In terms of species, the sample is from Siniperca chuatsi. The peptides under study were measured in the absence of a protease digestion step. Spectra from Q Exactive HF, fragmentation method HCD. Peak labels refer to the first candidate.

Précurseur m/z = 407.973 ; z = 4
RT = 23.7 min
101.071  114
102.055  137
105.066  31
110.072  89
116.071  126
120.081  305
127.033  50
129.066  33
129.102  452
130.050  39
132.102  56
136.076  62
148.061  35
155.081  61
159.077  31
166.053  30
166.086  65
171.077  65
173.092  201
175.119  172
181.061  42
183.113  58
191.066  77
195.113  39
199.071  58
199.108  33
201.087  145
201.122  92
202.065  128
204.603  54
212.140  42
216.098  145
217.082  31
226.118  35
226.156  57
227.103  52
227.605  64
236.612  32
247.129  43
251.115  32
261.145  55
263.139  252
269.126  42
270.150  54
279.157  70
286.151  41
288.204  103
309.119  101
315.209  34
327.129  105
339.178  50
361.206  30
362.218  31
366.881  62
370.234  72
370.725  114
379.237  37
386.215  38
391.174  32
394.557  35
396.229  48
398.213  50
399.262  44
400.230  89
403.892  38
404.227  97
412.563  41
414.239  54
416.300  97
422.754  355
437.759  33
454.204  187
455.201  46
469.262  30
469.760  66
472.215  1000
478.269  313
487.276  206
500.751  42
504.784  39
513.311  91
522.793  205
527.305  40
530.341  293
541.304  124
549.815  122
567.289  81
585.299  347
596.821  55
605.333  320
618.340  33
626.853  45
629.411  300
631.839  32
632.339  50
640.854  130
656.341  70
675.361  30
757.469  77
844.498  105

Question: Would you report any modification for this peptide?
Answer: Negative.

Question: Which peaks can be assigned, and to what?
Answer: 175.12: y(1) +R, 288.20: y(2) +L, 416.30: y(3) +K, 530.34: y(4) +N, 629.41: y(5) +V, 315.21: y(5)(2+), 757.47: y(6) +Q, 379.24: y(6)(2+), 844.50: y(7) +S, 422.75: y(7)(2+), 487.28: y(8)(2+) +E, 522.79: y(9)(2+) +A, 286.15: b(2) +ER, 472.22: b(4) +AD, 236.61: b(4)(2+), 585.30: b(5) +I, 656.34: b(6) +A, 513.31: y(4)-NH3, 370.73: y(6)-NH3(2+), 414.24: y(7)-NH3(2+), 478.27: y(8)-H2O(2+), 269.13: b(2)-NH3, 339.18: b(3)-H2O, 454.20: b(4)-H2O, 227.61: b(4)-H2O(2+), 567.29: b(5)-H2O, 102.06: a(1), 173.09: AE-CO internal, 199.07: ES-H2O internal, 201.09: AE internal, 216.10: SQ internal, 217.08: ES internal, 101.07: Imm-Q

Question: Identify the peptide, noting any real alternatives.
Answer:
1. ERADIAESQVNKLR - 99%

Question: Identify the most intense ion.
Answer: m/z 472.215 is b(4): the first 4 residues (ERAD), charge 1+.

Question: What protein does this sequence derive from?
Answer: Slow skeletal muscle myosin heavy chain isoform 1 (V5RFJ8), residues 1912 to 1925; number of other genes with the same peptide: 5.

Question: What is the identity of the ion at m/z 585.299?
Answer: The signal at m/z 585.299 corresponds to b(5), namely the first 5 residues (ERADI), charge 1+.